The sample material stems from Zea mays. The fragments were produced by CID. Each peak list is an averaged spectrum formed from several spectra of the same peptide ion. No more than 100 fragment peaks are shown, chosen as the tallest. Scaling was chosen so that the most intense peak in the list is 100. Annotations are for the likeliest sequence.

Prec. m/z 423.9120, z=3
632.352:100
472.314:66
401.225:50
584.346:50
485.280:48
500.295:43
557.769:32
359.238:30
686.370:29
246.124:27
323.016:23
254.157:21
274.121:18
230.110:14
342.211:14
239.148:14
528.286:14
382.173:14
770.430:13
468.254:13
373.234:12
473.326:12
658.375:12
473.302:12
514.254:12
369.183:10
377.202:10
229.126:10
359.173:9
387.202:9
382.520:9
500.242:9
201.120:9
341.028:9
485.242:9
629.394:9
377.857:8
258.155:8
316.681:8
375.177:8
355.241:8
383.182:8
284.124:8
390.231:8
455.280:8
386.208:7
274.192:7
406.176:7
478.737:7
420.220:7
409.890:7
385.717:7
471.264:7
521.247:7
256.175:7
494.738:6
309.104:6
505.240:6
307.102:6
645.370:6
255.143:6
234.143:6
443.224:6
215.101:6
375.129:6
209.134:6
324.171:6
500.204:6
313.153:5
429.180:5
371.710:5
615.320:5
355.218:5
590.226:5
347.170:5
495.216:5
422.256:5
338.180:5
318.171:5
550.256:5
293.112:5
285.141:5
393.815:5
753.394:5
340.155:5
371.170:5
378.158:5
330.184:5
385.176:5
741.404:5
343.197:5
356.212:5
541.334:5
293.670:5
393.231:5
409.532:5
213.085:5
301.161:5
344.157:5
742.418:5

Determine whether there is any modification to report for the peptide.
No modifications to list.

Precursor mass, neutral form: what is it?
Subtract 1.00728 from the m/z and multiply the result by 3: 1268.714 Da.

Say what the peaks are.
mz,ion
230.110,y2
386.208,y3
485.280,y4
584.346,y5
770.430,y6
385.717,y6(2+)
254.157,b2
401.225,b3
201.120,b3(2+)
500.295,b4
686.370,b5
393.231,b6(2+)
213.085,y2-NH3
369.183,y3-NH3
468.254,y4-NH3
753.394,y6-NH3
377.202,y6-NH3(2+)
373.234,a3
658.375,a5
355.241,internal VVR

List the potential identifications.
RPFVWVVRPN
Probability correct: 0.99
Could also be: none in contention

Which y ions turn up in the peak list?
y2, y3, y4, y5 and y6.

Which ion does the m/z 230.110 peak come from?
Ion y2 is the peak at m/z 230.110: the last 2 residues (PN), charge 1+.